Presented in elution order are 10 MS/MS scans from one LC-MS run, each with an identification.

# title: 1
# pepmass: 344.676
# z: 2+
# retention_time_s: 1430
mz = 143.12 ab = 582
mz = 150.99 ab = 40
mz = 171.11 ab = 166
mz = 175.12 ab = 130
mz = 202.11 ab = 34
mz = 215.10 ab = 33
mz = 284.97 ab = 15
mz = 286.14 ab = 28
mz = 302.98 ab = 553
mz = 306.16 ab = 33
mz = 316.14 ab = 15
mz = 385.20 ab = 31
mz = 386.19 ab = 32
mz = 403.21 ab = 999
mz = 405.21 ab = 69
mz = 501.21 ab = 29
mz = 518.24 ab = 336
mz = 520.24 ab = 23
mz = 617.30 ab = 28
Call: AVDPMR
Match confidence: almost certain, 99%
Chemical formula: C28H49N9O9S
Interpreted peaks:
403.21,y3
143.12,a2
518.24,y4
171.11,b2
175.12,y1
215.10,int(VD)
306.16,y2
386.19,y3-NH3
385.20,y3-H2O
501.21,y4-NH3
286.14,b3
617.30,y5

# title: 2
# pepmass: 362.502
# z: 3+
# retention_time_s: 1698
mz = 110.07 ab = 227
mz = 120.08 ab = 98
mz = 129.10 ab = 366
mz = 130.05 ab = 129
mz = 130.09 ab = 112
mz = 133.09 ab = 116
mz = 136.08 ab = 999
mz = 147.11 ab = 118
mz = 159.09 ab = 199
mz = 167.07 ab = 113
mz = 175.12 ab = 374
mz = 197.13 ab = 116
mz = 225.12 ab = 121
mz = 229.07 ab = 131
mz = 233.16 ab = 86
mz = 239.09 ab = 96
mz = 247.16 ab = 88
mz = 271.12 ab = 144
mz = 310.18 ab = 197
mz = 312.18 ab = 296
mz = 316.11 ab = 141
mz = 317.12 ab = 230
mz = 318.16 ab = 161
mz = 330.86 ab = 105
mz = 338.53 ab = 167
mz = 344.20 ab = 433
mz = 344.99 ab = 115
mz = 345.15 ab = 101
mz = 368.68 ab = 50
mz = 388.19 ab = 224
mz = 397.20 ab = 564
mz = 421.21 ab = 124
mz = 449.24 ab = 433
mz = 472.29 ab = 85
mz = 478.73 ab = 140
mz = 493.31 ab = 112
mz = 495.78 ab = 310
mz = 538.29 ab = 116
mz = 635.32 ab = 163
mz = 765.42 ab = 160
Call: (+42.01)-SYGTWHHR
Match confidence: almost certain, 99%
Chemical formula: C49H64N16O13
Interpreted peaks:
136.08,immonium Y
397.20,y6 2+
449.24,y3
175.12,y1
312.18,y2
110.07,immonium H
388.19,y6-H2O 2+
159.09,immonium W
635.32,y4
318.16,y4 2+
478.73,y7 2+
130.05,b1
225.12,y3 2+
368.68,y5 2+

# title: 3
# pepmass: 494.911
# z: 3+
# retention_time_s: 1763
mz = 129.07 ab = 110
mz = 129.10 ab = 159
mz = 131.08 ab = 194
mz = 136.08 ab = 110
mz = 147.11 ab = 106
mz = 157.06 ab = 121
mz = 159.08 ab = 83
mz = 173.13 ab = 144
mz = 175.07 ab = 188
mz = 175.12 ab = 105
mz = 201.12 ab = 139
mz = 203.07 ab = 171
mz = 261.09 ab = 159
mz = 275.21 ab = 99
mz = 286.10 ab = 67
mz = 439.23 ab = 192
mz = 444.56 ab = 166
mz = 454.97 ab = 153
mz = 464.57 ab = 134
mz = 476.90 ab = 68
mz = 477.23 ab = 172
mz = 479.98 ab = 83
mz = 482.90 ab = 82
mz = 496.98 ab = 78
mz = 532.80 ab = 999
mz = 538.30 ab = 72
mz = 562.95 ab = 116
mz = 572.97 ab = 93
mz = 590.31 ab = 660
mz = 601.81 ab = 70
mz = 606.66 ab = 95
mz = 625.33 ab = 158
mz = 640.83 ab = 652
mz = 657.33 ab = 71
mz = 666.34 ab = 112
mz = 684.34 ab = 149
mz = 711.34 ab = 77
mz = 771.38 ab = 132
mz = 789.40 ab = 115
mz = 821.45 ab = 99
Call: N(+0.98)STDSRPVSVTYR
Match confidence: almost certain, 99%
Chemical formula: C61H99N19O24
Interpreted peaks:
532.80,y9 2+
590.31,y10 2+
640.83,y11 2+
439.23,y3
175.07,a2
203.07,b2
625.33,y5
684.34,y12 2+
173.13,int(VT-CO)
201.12,int(VT)
136.08,immonium Y
175.12,y1
821.45,y7
538.30,y4
286.10,b3-H2O

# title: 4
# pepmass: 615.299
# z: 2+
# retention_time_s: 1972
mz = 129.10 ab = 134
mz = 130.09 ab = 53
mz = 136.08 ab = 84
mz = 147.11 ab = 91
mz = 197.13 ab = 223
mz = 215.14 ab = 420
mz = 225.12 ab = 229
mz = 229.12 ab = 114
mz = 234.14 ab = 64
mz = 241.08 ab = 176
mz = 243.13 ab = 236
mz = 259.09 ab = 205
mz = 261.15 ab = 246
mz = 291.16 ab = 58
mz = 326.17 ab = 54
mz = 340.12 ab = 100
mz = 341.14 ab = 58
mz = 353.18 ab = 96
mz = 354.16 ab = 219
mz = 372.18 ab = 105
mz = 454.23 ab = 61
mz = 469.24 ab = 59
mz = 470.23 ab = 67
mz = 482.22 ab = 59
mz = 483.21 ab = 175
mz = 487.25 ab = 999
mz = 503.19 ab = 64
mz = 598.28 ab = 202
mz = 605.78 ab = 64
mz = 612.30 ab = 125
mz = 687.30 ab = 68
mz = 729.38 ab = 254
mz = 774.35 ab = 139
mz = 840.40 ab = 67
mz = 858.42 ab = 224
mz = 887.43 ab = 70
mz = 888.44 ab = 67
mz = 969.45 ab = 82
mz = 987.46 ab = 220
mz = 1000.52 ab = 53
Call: ELQ(+0.98)ELEPENK
Match confidence: almost certain, 99%
Chemical formula: C52H84N12O22
Interpreted peaks:
487.25,y4
215.14,a2
729.38,y6
261.15,y2
243.13,b2
225.12,b2-H2O
858.42,y7
987.46,y8
354.16,b3-H2O
259.09,int(Q(+0.98)E)
598.28,y5-H2O
241.08,int(Q(+0.98)E-H2O)
483.21,b4-H2O
129.10,y1-H2O
372.18,b3
147.11,y1
969.45,b8
470.23,y4-NH3
840.40,b7
469.24,y4-H2O
130.09,y1-NH3

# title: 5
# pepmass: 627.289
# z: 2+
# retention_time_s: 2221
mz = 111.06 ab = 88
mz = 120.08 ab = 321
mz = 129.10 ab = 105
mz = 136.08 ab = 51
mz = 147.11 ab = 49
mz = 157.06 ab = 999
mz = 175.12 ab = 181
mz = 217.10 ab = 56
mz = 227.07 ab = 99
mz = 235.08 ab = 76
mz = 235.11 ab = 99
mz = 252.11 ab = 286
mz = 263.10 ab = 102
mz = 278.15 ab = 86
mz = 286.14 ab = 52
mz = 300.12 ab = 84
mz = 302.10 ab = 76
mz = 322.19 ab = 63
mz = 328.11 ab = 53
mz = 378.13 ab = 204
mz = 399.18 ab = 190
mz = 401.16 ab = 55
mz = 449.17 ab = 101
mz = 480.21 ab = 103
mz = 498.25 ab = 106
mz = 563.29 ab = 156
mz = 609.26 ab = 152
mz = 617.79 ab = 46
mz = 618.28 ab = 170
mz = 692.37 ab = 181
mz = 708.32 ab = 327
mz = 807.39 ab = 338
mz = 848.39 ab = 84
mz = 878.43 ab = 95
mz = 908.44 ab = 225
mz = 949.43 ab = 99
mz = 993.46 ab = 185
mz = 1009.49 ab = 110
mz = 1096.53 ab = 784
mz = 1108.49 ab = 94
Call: (+42.01)-DSTTDEQLFR
Match confidence: highly likely, 90%
Chemical formula: C52H80N14O22
Interpreted peaks:
1096.53,y9
807.39,y6
120.08,immonium F
908.44,y7
692.37,y5
175.12,y1
618.28,prec-H2O 2+
1009.49,y8
227.07,b2-H2O
322.19,y2
328.11,b3-H2O

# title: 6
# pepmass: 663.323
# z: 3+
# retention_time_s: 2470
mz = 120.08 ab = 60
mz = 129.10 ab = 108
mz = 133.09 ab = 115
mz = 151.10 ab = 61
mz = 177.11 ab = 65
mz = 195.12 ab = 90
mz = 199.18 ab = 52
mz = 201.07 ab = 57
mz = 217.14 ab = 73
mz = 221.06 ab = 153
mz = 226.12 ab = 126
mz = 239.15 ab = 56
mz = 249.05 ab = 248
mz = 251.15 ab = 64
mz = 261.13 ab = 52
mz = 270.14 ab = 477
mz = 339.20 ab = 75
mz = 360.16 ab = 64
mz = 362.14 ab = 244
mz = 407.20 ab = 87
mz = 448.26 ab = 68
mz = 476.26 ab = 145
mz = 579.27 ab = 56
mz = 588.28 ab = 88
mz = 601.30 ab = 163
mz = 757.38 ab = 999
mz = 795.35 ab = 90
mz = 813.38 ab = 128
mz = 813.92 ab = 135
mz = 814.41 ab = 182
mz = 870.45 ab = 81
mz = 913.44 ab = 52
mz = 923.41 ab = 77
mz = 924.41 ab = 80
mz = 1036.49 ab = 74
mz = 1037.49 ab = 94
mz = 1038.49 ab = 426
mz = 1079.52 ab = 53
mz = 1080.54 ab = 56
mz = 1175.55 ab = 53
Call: SC(+57.02)LLPQLHPQPDSGPQGR at M+1
Match confidence: highly likely, 90%
Chemical formula: C84H135N27O27S
Interpreted peaks:
757.38,y14 2+
1038.49,y10
814.41,y15 2+ 13C
601.30,y6
476.26,int(PQLH)
813.92,y15 2+
813.38,y8
226.12,int(PQ)
588.28,y11 2+
407.20,y8 2+
870.45,y16 2+
924.41,y9-NH3
339.20,int(LPQ)
251.15,int(LH)
579.27,y11-H2O 2+
1175.55,y11

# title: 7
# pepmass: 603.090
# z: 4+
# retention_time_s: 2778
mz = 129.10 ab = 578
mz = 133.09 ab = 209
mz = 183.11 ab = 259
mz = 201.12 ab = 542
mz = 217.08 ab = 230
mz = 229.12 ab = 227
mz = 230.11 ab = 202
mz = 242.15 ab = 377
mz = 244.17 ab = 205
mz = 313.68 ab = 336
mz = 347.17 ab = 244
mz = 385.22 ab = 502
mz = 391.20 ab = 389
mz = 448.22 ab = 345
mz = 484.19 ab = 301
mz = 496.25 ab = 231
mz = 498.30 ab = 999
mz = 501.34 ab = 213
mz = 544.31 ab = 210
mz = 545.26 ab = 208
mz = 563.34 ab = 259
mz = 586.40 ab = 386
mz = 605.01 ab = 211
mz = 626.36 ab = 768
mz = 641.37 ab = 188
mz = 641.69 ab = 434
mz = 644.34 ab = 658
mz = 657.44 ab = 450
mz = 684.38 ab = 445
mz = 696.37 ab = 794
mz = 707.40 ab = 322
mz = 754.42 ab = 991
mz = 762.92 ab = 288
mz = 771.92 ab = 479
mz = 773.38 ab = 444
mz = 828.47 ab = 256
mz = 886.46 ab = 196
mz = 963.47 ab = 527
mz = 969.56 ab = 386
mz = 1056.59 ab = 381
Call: REVLQQLETQKSPEELAALVK
Match confidence: highly likely, 90%
Chemical formula: C105H181N29O35
Interpreted peaks:
498.30,b4
754.42,b6
626.36,b5
129.10,y1-H2O
385.22,b3
771.92,y14 2+
969.56,y9
1056.59,y10
313.68,b5 2+
707.40,y13 2+
762.92,y14-H2O 2+
828.47,y15 2+
501.34,y5

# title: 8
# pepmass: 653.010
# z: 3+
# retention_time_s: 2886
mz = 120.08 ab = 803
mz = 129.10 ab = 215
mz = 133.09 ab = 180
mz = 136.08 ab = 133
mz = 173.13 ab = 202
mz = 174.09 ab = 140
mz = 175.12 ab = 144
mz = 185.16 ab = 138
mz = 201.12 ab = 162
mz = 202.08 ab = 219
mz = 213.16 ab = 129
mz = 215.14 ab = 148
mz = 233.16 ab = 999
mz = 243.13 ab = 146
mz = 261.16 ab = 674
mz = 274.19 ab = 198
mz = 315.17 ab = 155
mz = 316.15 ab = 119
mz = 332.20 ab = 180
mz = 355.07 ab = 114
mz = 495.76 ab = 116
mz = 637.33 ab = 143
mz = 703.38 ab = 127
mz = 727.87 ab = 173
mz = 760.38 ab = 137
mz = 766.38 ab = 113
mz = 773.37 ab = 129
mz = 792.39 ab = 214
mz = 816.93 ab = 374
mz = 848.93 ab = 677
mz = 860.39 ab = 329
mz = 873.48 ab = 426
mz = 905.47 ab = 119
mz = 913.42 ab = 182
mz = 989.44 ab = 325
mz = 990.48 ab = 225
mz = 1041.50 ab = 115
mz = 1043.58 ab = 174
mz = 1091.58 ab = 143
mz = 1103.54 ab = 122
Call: FLLENSVLKM(+15.99)EYAEVR
Match confidence: almost certain, 99%
Chemical formula: C88H141N21O27S
Interpreted peaks:
233.16,a2
120.08,immonium F
848.93,y14 2+
261.16,b2
873.48,y15-CH4SO 2+
816.93,y14-CH4SO 2+
202.08,int(NS)
792.39,y13 2+
274.19,y2
913.42,y7
727.87,y12 2+
215.14,int(LE-CO)
243.13,int(LE)
175.12,y1
637.33,y5
174.09,int(NS-CO)
185.16,int(VL-CO)
136.08,immonium Y
213.16,int(VL)
905.47,y15 2+
1041.50,y8
766.38,y6

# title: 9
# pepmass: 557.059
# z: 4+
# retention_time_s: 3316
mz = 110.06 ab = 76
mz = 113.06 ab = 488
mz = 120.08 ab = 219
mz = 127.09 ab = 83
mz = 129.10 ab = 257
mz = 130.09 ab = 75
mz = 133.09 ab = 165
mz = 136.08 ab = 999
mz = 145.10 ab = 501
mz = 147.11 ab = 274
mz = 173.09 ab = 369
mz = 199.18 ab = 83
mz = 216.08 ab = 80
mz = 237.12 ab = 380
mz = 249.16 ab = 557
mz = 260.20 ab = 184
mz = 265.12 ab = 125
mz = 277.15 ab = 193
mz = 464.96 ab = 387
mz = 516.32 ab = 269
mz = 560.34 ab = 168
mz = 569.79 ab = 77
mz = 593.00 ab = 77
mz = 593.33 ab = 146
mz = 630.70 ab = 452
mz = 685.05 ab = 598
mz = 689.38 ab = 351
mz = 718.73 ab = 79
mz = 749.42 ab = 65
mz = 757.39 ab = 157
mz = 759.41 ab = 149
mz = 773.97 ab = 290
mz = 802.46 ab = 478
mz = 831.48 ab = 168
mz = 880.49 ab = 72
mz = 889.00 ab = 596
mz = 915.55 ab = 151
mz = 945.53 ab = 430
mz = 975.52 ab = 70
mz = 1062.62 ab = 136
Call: ATYLDDLRSKFLLENSVLK
Match confidence: almost certain, 99%
Chemical formula: C101H165N25O31
Interpreted peaks:
136.08,immonium Y
685.05,y17 3+
889.00,y15 2+
249.16,int(YL-CO)
145.10,a2
802.46,y7
630.70,y16 3+
945.53,y16 2+
237.12,int(TY-CO)
173.09,b2
689.38,y6
773.97,y13 2+
147.11,y1
516.32,y13 3+
129.10,y1-H2O
120.08,immonium F
277.15,int(YL)
260.20,y2
831.48,y14 2+
560.34,y5
915.55,y8
593.33,y15 3+ 13C
1062.62,y9
265.12,int(TY)
718.73,y18 3+
593.00,y15 3+
130.09,y1-NH3
880.49,y15-NH3 2+

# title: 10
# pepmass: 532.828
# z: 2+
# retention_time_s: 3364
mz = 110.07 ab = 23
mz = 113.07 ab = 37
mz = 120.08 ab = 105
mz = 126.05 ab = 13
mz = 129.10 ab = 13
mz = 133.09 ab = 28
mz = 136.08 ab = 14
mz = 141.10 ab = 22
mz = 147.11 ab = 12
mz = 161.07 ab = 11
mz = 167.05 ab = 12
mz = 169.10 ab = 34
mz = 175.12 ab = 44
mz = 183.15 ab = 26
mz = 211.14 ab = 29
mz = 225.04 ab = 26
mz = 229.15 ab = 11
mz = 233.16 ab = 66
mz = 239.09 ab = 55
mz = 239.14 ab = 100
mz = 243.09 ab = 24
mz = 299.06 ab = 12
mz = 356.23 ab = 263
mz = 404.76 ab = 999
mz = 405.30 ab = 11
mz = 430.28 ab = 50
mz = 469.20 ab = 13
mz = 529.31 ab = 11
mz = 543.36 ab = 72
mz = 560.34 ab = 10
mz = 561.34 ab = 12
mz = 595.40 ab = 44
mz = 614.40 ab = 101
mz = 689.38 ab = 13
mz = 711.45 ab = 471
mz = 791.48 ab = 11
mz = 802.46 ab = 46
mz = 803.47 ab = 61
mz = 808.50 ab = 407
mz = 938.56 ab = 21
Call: (+42.01)-TLPPALAALR
Match confidence: almost certain, 99%
Chemical formula: C49H85N13O13
Interpreted peaks:
404.76,y8 2+
711.45,y7
808.50,y8
356.23,y7 2+
614.40,y6
239.14,b2-H2O
543.36,y5
430.28,y4
175.12,y1
169.10,int(PA)
211.14,int(LP)
183.15,int(LP-CO)
141.10,int(PA-CO)
229.15,a2
791.48,y8-NH3

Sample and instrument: The sample analysed here came from Homo sapiens. Enzymatic digestion was performed using trypsin. Dissociation method: HCD.